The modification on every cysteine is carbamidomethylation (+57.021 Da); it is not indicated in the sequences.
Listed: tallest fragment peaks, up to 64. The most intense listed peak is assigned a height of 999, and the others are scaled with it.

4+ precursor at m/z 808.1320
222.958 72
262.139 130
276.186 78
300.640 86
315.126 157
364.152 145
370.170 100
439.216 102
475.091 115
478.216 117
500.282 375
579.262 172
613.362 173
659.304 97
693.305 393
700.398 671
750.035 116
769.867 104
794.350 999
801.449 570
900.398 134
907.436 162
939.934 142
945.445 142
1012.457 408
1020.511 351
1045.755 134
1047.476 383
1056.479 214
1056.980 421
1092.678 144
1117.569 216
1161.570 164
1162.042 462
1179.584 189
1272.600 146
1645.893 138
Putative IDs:
* SEFLNFFYNHCMHVLTAPLLTNTSEDK selected as M+1 - tentative
* SEFLN[+0.9840]FFYNHCMHVLTAPLLTNTSEDK - doubtful
* SEFLNFFYN[+0.9840]HCMHVLTAPLLTNTSEDK - doubtful
Taxon: Homo sapiens; Observed mass: 3228.499 Da (M+1 peak)
Fragment ions, assuming the first:
222.958 72 unknown
262.139 130 y2
276.186 78 unknown
300.640 86 unknown
315.126 157 unknown
364.152 145 b3
370.170 100 unknown
439.216 102 unknown
475.091 115 unknown
478.216 117 y4
500.282 375 unknown
579.262 172 y5
613.362 173 unknown
659.304 97 unknown
693.305 393 y6
700.398 671 unknown
750.035 116 unknown
769.867 104 unknown
794.350 999 y7
801.449 570 unknown
900.398 134 unknown
907.436 162 y8
939.934 142 unknown
945.445 142 unknown
1012.457 408 b16-NH3^2
1020.511 351 y9
1045.755 134 unknown
1047.476 383 b17-H2O^2
1056.479 214 b17^2
1056.980 421 b17^2+i
1092.678 144 unknown
1117.569 216 y10
1161.570 164 unknown
1162.042 462 unknown
1179.584 189 unknown
1272.600 146 unknown
1645.893 138 unknown

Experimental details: This sample is of Homo sapiens origin. Sample details: run type: fraction series; strain: Hep3B; material: cells; health: hepatocellular carcinoma; method: Q Exactive, data-dependent LC-MS/MS; fraction: fraction 20. Fragmentation was done with HCD.